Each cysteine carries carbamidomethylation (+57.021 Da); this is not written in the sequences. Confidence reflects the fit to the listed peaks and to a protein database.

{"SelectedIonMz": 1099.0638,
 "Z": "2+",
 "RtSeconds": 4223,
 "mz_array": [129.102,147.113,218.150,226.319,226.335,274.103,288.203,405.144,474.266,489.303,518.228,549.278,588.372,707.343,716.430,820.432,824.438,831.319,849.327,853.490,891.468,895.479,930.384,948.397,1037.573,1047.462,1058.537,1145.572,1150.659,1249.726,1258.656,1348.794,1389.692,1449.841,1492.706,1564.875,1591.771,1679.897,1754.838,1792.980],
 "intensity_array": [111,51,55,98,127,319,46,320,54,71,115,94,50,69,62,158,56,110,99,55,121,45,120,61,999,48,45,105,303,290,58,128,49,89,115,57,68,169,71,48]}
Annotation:
* 147.11 = y1 +K
* 218.15 = y2 +A
* 489.30 = y5 +SAL
* 588.37 = y6 +V
* 716.43 = y7 +Q
* 853.49 = y8 +H
* 1037.57 = y10 +PS
* 1150.66 = y11 +I
* 1249.73 = y12 +V
* 1348.79 = y13 +V
* 1449.84 = y14 +T
* 1564.88 = y15 +D
* 1679.90 = y16 +D
* 1792.98 = y17 +I
* 274.10 = b3 +DSA
* 405.14 = b4 +M
* 518.23 = b5 +I
* 849.33 = b8 +DDT
* 948.40 = b9 +V
* 1047.46 = b10 +V
* 129.10 = y1-H2O
* 831.32 = b8-H2O
* 930.38 = b9-H2O
* 549.28 = internal PSHQV
Interpretation: DSAMIDDTVVIPSHQVSALAK (confidence 0.99)
PTMs: none; Elemental formula: C94H157N25O33S; Calculated mass: 2196.1096 Da; Mass error: +1.6 ppm; Matched intensity: 75%; Organism: Rattus norvegicus; Residues whose order the peaks leave open: D1-A3, P12-S13, S17-L19

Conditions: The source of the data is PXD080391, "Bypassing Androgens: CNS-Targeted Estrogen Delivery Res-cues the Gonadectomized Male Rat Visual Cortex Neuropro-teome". Biological source: Rattus norvegicus. Sample conditions: strain: Brown Norway; material: visual cortex; treatment: orchiectomy. Enzyme used for proteolysis: trypsin. Data acquired on Orbitrap Exploris 480.